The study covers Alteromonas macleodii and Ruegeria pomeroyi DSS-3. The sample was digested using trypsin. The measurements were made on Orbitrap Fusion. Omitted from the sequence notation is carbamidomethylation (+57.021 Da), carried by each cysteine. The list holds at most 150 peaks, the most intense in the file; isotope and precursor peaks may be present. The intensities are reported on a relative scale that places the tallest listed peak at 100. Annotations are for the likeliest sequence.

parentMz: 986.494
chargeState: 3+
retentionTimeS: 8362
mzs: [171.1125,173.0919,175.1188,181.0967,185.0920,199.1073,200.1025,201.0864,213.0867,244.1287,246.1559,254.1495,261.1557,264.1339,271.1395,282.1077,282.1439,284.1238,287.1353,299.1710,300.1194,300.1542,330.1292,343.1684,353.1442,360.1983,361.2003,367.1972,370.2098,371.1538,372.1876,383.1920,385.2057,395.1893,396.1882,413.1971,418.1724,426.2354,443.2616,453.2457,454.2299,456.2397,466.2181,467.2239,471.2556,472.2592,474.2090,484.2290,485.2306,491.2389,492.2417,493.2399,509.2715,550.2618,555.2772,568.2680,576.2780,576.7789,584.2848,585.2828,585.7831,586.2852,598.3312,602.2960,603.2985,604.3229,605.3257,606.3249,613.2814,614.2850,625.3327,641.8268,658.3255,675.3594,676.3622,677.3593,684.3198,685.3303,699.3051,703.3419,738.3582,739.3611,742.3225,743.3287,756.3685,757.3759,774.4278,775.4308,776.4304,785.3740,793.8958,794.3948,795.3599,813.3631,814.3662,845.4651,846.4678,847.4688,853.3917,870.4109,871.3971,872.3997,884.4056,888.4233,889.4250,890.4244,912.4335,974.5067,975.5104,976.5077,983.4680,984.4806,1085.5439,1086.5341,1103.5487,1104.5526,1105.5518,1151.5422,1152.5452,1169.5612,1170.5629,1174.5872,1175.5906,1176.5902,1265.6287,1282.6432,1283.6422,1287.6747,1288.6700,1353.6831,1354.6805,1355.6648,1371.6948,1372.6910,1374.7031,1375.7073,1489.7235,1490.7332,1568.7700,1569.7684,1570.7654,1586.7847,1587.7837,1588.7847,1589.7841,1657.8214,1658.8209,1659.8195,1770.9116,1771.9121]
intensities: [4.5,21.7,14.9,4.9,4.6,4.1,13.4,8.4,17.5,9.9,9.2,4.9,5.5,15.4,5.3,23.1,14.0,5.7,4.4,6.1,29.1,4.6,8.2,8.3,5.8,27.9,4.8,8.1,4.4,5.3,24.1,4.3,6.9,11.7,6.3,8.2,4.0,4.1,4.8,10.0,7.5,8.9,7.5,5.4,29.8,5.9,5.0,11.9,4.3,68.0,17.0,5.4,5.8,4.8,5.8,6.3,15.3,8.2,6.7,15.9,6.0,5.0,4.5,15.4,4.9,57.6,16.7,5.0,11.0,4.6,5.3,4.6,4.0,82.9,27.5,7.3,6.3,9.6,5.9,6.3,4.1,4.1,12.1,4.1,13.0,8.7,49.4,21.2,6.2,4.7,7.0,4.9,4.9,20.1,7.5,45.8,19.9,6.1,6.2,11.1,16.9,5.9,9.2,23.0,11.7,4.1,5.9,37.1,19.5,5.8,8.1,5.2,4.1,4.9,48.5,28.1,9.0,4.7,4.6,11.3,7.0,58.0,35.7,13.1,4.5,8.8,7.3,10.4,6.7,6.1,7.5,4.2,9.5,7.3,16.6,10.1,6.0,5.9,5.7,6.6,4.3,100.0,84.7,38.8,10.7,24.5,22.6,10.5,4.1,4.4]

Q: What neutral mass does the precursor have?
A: 2956.460 Da, where the mass equals 3 times (m/z − 1.00728).

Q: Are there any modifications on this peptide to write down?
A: None.

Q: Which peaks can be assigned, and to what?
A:
* 175.1188 = y(1)
* 246.1559 = y(2)
* 360.1983 = y(3)
* 491.2389 = y(4)
* 604.3229 = y(5)
* 675.3594 = y(6)
* 774.4278 = y(7)
* 845.4651 = y(8)
* 974.5067 = y(9)
* 1103.5487 = y(10)
* 1174.5872 = y(11)
* 1287.6747 = y(12)
* 1374.7031 = y(13)
* 1489.7235 = y(14)
* 1586.7847 = y(15)
* 793.8958 = y(15) 2+
* 1657.8214 = y(16)
* 1770.9116 = y(17)
* 173.0919 = b(2)
* 244.1287 = b(3)
* 372.1876 = b(4)
* 471.2556 = b(5)
* 602.2960 = b(6)
* 703.3419 = b(7)
* 888.4233 = b(9)
* 1371.6948 = b(14)
* 343.1684 = y(3)-NH3
* 474.2090 = y(4)-NH3
* 1085.5439 = y(10)-H2O
* 1568.7700 = y(15)-H2O
* 1569.7684 = y(15)-NH3
* 785.3740 = y(15)-NH3 2+
* 453.2457 = b(5)-H2O
* 454.2299 = b(5)-NH3
* 584.2848 = b(6)-H2O
* 685.3303 = b(7)-H2O
* 756.3685 = b(8)-H2O
* 870.4109 = b(9)-H2O
* 871.3971 = b(9)-NH3
* 1169.5612 = b(12)-H2O
* 1282.6432 = b(13)-H2O
* 1353.6831 = b(14)-H2O
* 443.2616 = a(5)
* 171.1125 = internal AV
* 181.0967 = internal PT-H2O
* 185.0920 = internal PD-CO
* 199.1073 = internal PT
* 200.1025 = internal AQ
* 201.0864 = internal AE
* 213.0867 = internal PD
* 271.1395 = internal AAQ
* 282.1077 = internal PDS-H2O
* 282.1439 = internal PTT-H2O
* 284.1238 = internal APD
* 287.1353 = internal TAN
* 299.1710 = internal AQV
* 300.1194 = internal PDS
* 300.1542 = internal PTT
* 330.1292 = internal AEE
* 370.2098 = internal AAQV
* 371.1538 = internal APDS
* 418.1724 = internal MTAN
* 613.2814 = internal PDSLAE
* 361.2003 = y(3) isotope
* 472.2592 = b(5) isotope
* 492.2417 = y(4) isotope
* 603.2985 = b(6) isotope
* 605.3257 = y(5) isotope
* 606.3249 = y(5) 2nd isotope
* 614.2850 = internal PDSLAE isotope
* 676.3622 = y(6) isotope
* 677.3593 = y(6) 2nd isotope
* 757.3759 = b(8)-H2O isotope
* 775.4308 = y(7) isotope
* 776.4304 = y(7) 2nd isotope
* 794.3948 = y(15) 2+ isotope
* 846.4678 = y(8) isotope
* 847.4688 = y(8) 2nd isotope
* 872.3997 = b(9)-NH3 isotope
* 889.4250 = b(9) isotope
* 890.4244 = b(9) 2nd isotope
* 975.5104 = y(9) isotope
* 976.5077 = y(9) 2nd isotope
* 1104.5526 = y(10) isotope
* 1105.5518 = y(10) 2nd isotope
* 1170.5629 = b(12)-H2O isotope
* 1175.5906 = y(11) isotope
* 1176.5902 = y(11) 2nd isotope
* 1283.6422 = b(13)-H2O isotope
* 1288.6700 = y(12) isotope
* 1354.6805 = b(14)-H2O isotope
* 1372.6910 = b(14) isotope
* 1375.7073 = y(13) isotope
* 1490.7332 = y(14) isotope
* 1570.7654 = y(15)-NH3 isotope
* 1587.7837 = y(15) isotope
* 1588.7847 = y(15) 2nd isotope
* 1589.7841 = y(15) 3rd isotope
* 1658.8209 = y(16) isotope
* 1659.8195 = y(16) 2nd isotope
* 1771.9121 = y(17) isotope

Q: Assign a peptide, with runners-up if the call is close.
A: TAAQVMTANPTTIAPDSLAEEAVAIMNAR
Match confidence: 99%

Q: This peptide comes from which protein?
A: Arabinose 5-phosphate isomerase (kdsD, Q5LWM9, Ruegeria pomeroyi), residues 263 to 291.

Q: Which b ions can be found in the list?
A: b2, b3, b4, b5, b6, b7, b9 and b14.

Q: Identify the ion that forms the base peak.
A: m/z 1586.7847 is due to y(15), that is, the last 15 residues (PDSLAEEAVAIMNAR), charge 1+.

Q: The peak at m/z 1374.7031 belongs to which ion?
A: Ion y(13) is the peak at m/z 1374.7031: the last 13 residues (SLAEEAVAIMNAR), charge 1+.